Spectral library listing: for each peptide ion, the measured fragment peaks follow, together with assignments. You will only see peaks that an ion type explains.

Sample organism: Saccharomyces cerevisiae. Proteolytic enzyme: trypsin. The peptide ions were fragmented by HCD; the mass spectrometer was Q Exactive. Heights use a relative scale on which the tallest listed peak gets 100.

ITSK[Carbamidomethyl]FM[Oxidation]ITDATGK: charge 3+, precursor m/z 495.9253
120.081	11	immonium F
129.103	38	y1-H2O
130.087	13	y1-NH3
147.113	15	y1
161.092	4	TS-CO internal
186.124	41	y2-H2O
187.108	3	y2-NH3
187.144	60	a2
189.087	5	TS internal
197.129	6	b2-H2O
204.135	42	y2
215.139	32	b2
273.156	6	SK[Carbamidomethyl] internal
287.172	4	y3-H2O
305.182	25	y3
358.209	5	y4-H2O
374.202	4	TSK[Carbamidomethyl] internal
376.219	33	y4
391.203	8	b6++
420.225	7	SK[Carbamidomethyl]F internal
473.234	4	y5-H2O
474.594	3	parent-CH4SO+++
491.246	23	y5
521.273	4	TSK[Carbamidomethyl]F internal
560.804	11	y10-CH4SO++
567.258	6	SK[Carbamidomethyl]FM[Oxidation] internal
592.294	42	y6
592.804	26	y10++
604.320	24	y11-CH4SO++
627.314	9	y11-H2O++
634.355	5	b5
636.319	82	y11++
654.843	42	y12-CH4SO++
677.841	12	y12-H2O++
678.331	6	y12-NH3++
686.844	100	y12++
705.378	22	y7
781.391	15	b6
788.416	13	y8-CH4SO
852.410	16	y8
935.483	22	y9-CH4SO
999.482	37	y9
Reliability: fairly confident

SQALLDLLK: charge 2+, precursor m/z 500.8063
84.045	7	immonium Q-NH3
84.082	11	immonium K-NH3
86.097	100	immonium L/I
88.040	5	immonium D
101.071	5	immonium Q
129.103	15	y1-H2O
130.087	6	y1-NH3
147.113	13	y1
188.103	3	a2
198.088	3	b2-H2O
199.072	6	b2-NH3
216.098	34	b2
260.198	5	y2
287.136	8	b3
342.204	3	LLD internal
373.280	7	y3
413.239	8	ALLD internal
488.309	4	y4
601.387	10	y5
714.476	14	y6
785.514	33	y7
Reliability: confident